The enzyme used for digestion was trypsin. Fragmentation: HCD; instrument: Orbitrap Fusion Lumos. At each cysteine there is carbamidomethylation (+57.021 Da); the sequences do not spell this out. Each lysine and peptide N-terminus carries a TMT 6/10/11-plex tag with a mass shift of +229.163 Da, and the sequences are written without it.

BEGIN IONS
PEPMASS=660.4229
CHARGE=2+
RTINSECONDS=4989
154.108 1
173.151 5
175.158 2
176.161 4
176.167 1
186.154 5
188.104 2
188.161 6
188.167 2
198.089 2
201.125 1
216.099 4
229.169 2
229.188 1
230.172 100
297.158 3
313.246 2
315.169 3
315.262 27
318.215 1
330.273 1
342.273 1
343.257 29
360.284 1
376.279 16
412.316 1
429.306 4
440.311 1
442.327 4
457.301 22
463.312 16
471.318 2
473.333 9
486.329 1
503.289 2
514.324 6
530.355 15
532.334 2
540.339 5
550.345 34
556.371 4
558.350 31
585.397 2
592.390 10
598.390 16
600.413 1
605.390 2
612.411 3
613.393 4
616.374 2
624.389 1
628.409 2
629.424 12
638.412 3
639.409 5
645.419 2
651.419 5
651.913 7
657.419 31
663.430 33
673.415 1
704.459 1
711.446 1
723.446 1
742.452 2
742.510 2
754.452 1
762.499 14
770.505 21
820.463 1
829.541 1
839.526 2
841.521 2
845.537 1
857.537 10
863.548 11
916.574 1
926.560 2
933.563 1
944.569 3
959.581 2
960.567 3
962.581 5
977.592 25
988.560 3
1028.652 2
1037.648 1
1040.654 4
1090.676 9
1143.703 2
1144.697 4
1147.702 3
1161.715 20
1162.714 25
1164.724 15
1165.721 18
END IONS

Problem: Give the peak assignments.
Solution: y1 (376.28), y2 (463.31), y3 (550.35), y4 (663.43), y5 (762.50), y6 (863.55), y7 (977.59), b1 (343.26), b2 (457.30), b3 (558.35), b4 (657.42), b5 (770.51), b6 (857.54), b7 (944.57), y3-H2O (532.33), y4-H2O (645.42), y6-H2O (845.54), y7-H2O (959.58), y7-NH3 (960.57), b3-H2O (540.34), b4-H2O (639.41), b6-H2O (839.53), b7-H2O (926.56), a1 (315.26), a2 (429.31), a3 (530.36), a4 (629.42), a5 (742.51), a6 (829.54), a7 (916.57), p-H2O++ (651.42), p-NH3++ (651.91), int NT-CO (188.10), int NT-H2O (198.09), int TV (201.13), int NT (216.10), int NTV-H2O (297.16), int NTV (315.17), whole tag (230.17)

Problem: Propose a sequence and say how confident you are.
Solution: {"INTVLSSK": "very strong"}